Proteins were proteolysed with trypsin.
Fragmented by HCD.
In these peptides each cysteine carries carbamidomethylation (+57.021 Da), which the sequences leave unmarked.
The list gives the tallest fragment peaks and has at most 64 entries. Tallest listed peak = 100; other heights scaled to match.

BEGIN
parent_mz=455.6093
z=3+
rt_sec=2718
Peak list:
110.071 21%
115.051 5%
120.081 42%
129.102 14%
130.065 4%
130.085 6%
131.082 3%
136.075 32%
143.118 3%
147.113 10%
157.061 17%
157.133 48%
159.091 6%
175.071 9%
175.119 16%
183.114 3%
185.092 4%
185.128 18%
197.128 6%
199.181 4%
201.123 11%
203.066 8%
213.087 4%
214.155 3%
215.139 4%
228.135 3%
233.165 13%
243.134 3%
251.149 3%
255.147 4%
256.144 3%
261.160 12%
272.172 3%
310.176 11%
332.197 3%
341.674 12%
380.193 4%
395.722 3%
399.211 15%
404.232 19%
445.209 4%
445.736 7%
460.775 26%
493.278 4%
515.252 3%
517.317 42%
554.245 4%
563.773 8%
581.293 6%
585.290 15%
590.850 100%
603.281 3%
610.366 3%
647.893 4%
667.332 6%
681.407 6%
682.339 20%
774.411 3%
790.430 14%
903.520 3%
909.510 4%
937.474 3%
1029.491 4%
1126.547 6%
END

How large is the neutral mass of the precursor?
Result 1363.806 Da; calc: (m/z − 1.00728) × 3.

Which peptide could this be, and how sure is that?
ALFLIPRNPAPR (prob. 99%)

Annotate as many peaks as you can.
175.119 is y1, 272.172 is y2, 404.232 is y7^2, 460.775 is y8^2, 517.317 is y9^2, 590.850 is y10^2, 185.128 is b2, 332.197 is b3, 255.147 is y2-NH3, 790.430 is y7-NH3, 395.722 is y7-NH3^2, 903.520 is y8-NH3, 157.133 is a2, 233.165 is internal LF-CO, 261.160 is internal LF, 380.193 is internal NPAP, 120.081 is imm(F)